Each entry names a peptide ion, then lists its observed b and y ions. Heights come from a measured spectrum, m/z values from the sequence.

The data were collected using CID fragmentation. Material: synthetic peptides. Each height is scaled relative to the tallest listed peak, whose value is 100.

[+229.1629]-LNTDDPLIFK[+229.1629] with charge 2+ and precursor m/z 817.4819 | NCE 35
343.2543	4	b1
376.2757	12	y1
457.2972	3	b2
523.3442	14	y2
558.3448	2	b3
589.3369	2	y8^2
636.4282	6	y3
673.3718	29	b4
749.5123	3	y4
788.3987	100	b5
846.5651	78	y5
961.5920	18	y6
998.5356	5	b7
1076.6189	3	y7
1111.6196	7	b8
1177.6666	2	y8
1258.6881	4	b9
1291.7096	4	y9

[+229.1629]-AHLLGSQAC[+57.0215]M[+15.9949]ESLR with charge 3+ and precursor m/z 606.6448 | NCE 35
175.1190	2	y1
276.1788	16	b3^2
288.2030	4	y2
301.2073	3	b1
326.1602	1	y5^2
332.7208	22	b4^2
361.2315	21	b5^2
375.2350	10	y3
404.7476	16	b6^2
406.1755	12	y6^2
438.2662	30	b2
441.6940	10	y7^2
468.7769	72	b7^2
504.2776	100	y4
505.7233	12	y8^2
549.2393	9	y9^2
551.3503	34	b3
577.7501	16	y10^2
584.3107	27	b9^2
634.2921	11	y11^2
651.3130	19	y5
657.8284	10	b10^2
664.4344	25	b4
690.8342	8	y12^2
721.4558	17	b5
722.3497	22	b11^2
765.8657	7	b12^2
808.4879	7	b6
811.3437	51	y6
822.4078	12	b13^2
882.3808	50	y7
936.5464	5	b7
1007.5836	7	b8
1010.4394	10	y8
1097.4714	5	y9
1154.4929	16	y10
1267.5769	1	y11

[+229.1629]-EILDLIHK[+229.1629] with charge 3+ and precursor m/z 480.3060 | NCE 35
257.1710	100	y2^2
313.7130	11	y3^2
359.2128	3	b1
370.2550	33	y4^2
376.2757	52	y1
427.7685	2	y5^2
472.2969	6	b2
513.3347	77	y2
532.3211	12	b7^2
585.3809	3	b3
626.4187	5	y3
700.4079	57	b4
813.4919	44	b5
926.5760	31	b6

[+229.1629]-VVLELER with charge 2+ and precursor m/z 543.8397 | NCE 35
175.1190	28	y1
304.1616	2	y2
329.2386	27	b1
330.1898	2	y5^2
417.2456	66	y3
428.3070	34	b2
659.3723	14	y5
670.4337	100	b4
758.4407	44	y6
783.5178	35	b5
912.5604	65	b6

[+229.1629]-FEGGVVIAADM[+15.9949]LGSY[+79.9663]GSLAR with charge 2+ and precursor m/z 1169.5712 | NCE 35
377.2386	11	b1
503.2936	8	y5
506.2812	28	b2
563.3027	7	b3
620.3242	20	b4
704.3024	1	y13^2
719.3926	41	b5
746.3233	5	y6
810.3786	1	y15^2
818.4610	62	b6
833.3553	8	y7
859.9128	1	y16^2
890.3768	36	y8
931.5450	70	b7
981.4556	3	y19^2
1002.5822	44	b8
1003.4608	23	y9
1073.6193	31	b9
1150.4962	46	y10
1188.6462	100	b10
1265.5232	17	y11
1335.6816	8	b11
1336.5603	25	y12
1407.5974	41	y13
1448.7656	14	b12
1505.7871	5	b13
1520.6815	20	y14
1592.8192	2	b14
1619.7499	17	y15
1718.8184	2	y16
1775.8397	5	y17
1832.8612	13	y18
1835.8489	2	b15
1961.9038	3	y19

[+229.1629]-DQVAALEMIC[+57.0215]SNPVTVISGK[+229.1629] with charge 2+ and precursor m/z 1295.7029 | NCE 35
376.2757	3	y1
433.2972	7	y2
473.2557	15	b2
520.3292	41	y3
572.3242	33	b3
615.8664	5	y10^2
633.4133	40	y4
643.3613	37	b4
714.3984	47	b5
732.4817	13	y5
827.4824	49	b6
833.5294	37	y6
882.4653	1	y14^2
932.5978	4	y7
956.5250	72	b7
1010.0444	1	y17^2
1029.6505	100	y8
1059.5786	6	y18^2
1087.5656	68	b8
1123.6079	1	y19^2
1143.6935	20	y9
1200.6495	75	b9
1230.7255	38	y10
1360.6802	11	b10
1390.7562	89	y11
1447.7123	10	b11
1503.8402	35	y12
1561.7551	40	b12
1634.8807	33	y13
1658.8080	4	b13
1757.8763	15	b14
1763.9233	27	y14
1858.9241	3	b15
1877.0073	11	y15
1948.0444	15	y16
1957.9924	6	b16

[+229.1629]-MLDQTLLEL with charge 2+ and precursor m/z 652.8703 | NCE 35
261.1445	16	y2
374.2286	20	y3
474.2948	8	b2
588.3603	100	y5
589.3217	8	b3
717.3802	8	b4
818.4280	16	b5
931.5120	80	b6
1044.5961	72	b7
1173.6387	4	b8

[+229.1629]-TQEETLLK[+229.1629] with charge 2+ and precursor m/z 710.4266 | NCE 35
331.2179	33	b1
376.2757	100	y1
459.2765	26	b2
489.3598	90	y2
545.3213	2	y7^2
588.3190	77	b3
602.4438	34	y3
703.4915	63	y4
717.3616	34	b4
818.4093	43	b5
832.5341	68	y5
931.4934	69	b6
961.5767	42	y6
1044.5775	75	b7
1089.6353	39	y7

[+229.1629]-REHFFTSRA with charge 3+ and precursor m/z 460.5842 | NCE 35
193.6393	14	b1^2
258.1606	33	b2^2
291.1557	6	y5^2
326.6901	35	b3^2
333.1881	10	y3
364.6899	12	y6^2
386.2713	41	b1
400.2242	24	b4^2
433.2194	18	y7^2
434.2358	65	y4
473.7585	16	b5^2
497.7407	4	y8^2
515.3139	31	b2
524.2823	24	b6^2
567.7983	27	b7^2
581.3042	100	y5
645.8489	4	b8^2
652.3728	8	b3
728.3726	43	y6
865.4315	16	y7
994.4741	2	y8

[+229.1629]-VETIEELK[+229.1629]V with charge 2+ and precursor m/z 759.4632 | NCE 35
329.2386	15	b1
359.2390	2	y4^2
458.2812	25	b2
475.3441	16	y2
530.8262	3	y7^2
559.3289	18	b3
588.4282	26	y3
595.3475	1	y8^2
672.4130	16	b4
700.9237	100	b8^2
717.4708	19	y4
801.4556	22	b5
846.5134	24	y5
930.4982	28	b6
959.5975	14	y6
1043.5822	15	b7
1060.6451	27	y7
1189.6877	26	y8

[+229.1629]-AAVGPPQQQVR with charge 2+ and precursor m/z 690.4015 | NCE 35
274.1874	2	y2
301.2073	28	b1
372.2444	58	b2
402.2459	2	y3
426.7379	2	y7^2
471.3128	63	b3
528.3343	54	b4
530.3045	4	y4
625.3871	7	b5
658.3631	3	y5
755.4158	7	y6
850.4984	13	b7
852.4686	52	y7
909.4901	100	y8
978.5570	8	b8
1008.5585	34	y9
1079.5956	31	y10
1106.6156	6	b9
1205.6840	11	b10